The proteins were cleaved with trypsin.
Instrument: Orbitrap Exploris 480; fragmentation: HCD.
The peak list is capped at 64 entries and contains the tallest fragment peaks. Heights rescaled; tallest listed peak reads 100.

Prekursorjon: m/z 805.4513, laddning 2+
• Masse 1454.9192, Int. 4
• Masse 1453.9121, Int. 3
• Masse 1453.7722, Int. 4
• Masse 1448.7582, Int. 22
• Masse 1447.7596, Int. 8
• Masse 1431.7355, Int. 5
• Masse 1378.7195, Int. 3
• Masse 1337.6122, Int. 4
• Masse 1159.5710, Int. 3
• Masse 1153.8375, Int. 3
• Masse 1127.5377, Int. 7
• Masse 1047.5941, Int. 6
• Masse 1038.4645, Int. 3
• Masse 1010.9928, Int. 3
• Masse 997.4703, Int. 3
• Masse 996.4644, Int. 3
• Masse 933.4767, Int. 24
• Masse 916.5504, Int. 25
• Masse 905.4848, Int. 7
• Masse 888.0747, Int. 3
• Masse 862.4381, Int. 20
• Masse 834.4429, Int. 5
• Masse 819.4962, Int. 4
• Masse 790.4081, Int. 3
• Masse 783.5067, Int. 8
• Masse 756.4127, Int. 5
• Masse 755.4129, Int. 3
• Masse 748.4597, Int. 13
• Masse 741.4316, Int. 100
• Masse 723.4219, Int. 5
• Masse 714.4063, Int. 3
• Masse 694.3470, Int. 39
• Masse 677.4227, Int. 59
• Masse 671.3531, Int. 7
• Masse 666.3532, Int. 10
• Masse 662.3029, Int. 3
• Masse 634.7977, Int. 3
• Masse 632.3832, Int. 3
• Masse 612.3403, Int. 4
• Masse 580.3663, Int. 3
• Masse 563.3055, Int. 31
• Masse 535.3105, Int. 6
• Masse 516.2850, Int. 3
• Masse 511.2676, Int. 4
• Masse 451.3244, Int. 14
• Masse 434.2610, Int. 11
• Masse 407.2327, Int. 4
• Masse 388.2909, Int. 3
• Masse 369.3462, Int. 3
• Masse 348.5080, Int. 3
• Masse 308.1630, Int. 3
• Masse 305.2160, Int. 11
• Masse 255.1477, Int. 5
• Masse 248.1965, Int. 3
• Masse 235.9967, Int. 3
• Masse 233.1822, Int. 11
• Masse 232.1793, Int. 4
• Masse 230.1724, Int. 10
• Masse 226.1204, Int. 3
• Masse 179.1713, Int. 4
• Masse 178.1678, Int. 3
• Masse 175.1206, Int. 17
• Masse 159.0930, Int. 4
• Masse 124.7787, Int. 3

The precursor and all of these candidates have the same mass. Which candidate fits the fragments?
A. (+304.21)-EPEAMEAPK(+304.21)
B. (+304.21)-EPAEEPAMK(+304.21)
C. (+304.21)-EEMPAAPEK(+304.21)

Option C. Count of matched b and y ions: 5 for A, 3 for B and 13 for C.

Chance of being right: 0.99
Identified fragments: 451.3244 (y1); 580.3663 (y2); 677.4227 (y3); 748.4597 (y4); 819.4962 (y5); 916.5504 (y6); 1047.5941 (y7); 434.2610 (b1); 563.3055 (b2); 694.3470 (b3); 862.4381 (b5); 933.4767 (b6); 1159.5710 (b8); 535.3105 (a2); 666.3532 (a3); 834.4429 (a5); 905.4848 (a6); 305.2160 (whole tag)